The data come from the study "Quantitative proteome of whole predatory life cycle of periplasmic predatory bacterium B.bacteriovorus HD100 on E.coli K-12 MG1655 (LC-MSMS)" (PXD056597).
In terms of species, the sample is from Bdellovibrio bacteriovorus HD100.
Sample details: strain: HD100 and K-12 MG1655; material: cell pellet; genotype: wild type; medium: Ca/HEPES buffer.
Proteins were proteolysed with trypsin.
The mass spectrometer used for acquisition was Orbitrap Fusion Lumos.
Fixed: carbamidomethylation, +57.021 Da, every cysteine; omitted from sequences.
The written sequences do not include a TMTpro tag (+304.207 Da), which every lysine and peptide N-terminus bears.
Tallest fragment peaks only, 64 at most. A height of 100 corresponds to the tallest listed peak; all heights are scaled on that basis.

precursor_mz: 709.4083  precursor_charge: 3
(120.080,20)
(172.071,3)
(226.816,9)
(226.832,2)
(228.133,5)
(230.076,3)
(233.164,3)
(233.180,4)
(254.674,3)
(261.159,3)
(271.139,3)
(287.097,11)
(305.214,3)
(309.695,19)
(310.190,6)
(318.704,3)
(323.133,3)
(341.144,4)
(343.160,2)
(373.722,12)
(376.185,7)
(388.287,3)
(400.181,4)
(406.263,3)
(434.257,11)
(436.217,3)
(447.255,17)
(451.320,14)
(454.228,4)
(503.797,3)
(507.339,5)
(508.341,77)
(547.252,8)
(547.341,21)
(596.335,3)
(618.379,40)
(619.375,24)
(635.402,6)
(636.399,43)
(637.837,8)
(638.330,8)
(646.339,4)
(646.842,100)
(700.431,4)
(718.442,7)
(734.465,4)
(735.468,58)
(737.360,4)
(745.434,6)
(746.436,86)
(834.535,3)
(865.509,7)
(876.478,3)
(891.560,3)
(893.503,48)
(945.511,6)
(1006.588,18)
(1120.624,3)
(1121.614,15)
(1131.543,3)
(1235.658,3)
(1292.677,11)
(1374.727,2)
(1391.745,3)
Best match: ELAQFLDNGVVQGK
Certainty: 99%
Modifications: only the fixed ones
Calculated mass: 2125.2028 Da
Intensity explained: 70%
Bond coverage: 13 of 13
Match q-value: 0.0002
Protein's organism: Bdellovibrio bacteriovorus
Precursor neutral mass: 2125.203 Da
Stretches of unproven order: none
What each peak is: 746.436 (b4); 508.341 (y2); 735.468 (y4); 893.503 (b5); 636.399 (y3); 618.379 (b3); 619.375 (y3-NH3); 547.341 (b2); 120.080 (immonium F); 1006.588 (b6); 1121.614 (b7); 451.320 (y1); 434.257 (b1); 287.097 (int. DNG); 1292.677 (b9); 865.509 (a5); 718.442 (y4-NH3); 376.185 (int. FLD); 310.190 (y3-NH3++); 228.133 (int. VQ); 400.181 (int. LDNG); 305.214 (cleaved tag); 834.535 (y5); 172.071 (int. NG); 876.478 (b5-NH3); 318.704 (y3++); 891.560 (y6); 230.076 (int. DN); 1235.658 (b8); 1391.745 (b10); 271.139 (int. NGV); 233.164 (int. FL-CO); 261.159 (int. FL); 406.263 (a1); 254.674 (y2++); 1120.624 (y8); 343.160 (int. LDN); 1374.727 (b10-NH3)